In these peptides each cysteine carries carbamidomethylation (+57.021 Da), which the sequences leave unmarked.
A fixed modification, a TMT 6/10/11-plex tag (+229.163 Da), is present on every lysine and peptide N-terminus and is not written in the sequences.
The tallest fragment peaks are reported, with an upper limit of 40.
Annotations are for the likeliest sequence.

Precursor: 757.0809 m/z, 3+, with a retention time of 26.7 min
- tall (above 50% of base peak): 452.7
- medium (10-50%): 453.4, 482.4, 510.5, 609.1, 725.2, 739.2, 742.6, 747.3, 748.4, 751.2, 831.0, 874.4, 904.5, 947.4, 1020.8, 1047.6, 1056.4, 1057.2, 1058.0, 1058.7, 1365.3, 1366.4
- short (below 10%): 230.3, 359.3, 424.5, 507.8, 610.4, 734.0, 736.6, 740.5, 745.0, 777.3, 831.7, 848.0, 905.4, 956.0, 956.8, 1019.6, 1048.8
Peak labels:
- 904.5: y_5
- 452.7: y_5 2+
- 1019.6: y_6 +N[+0.9840]
- 510.5: y_6 2+
- 747.3: y_11 2+
- 831.0: y_13 2+ +PA
- 874.4: y_14 2+ +S
- 956.0: y_15 2+ +Y
- 609.1: b_3 +EYS
- 777.3: b_5 +PA
- 1365.3: b_11
- 740.5: b_13 2+ +GG
- 947.4: b_15 2+ +GK
- 751.2: precursor-H2O 3+
- 905.4: y_5 isotope
- 1366.4: b_11 isotope
Hits: {"EYSPAATTAEN[+0.9840]GGGKK": "very high"}
Mods: deamidation on N11 | Molecular formula: C90[13C]12H164N21[15N]3O33 | Monoisotopic mass: 2268.2206 Da | Precursor mass error: +0.1 ppm | Intensity explained: 49% | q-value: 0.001

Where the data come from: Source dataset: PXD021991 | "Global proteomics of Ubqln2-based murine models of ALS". Species in the dataset: Homo sapiens and Mus musculus. Recorded for this sample: material: hippocampus; tmt channels: Ubqln2 knockout and wild type littermates mixed; method: TMT10-plex SPS-MS3, Orbitrap Fusion; fraction: 2. Enzyme used for proteolysis: trypsin. How were the ions fragmented? By CID. MS2 resolution: low (0.5 m/z tolerance).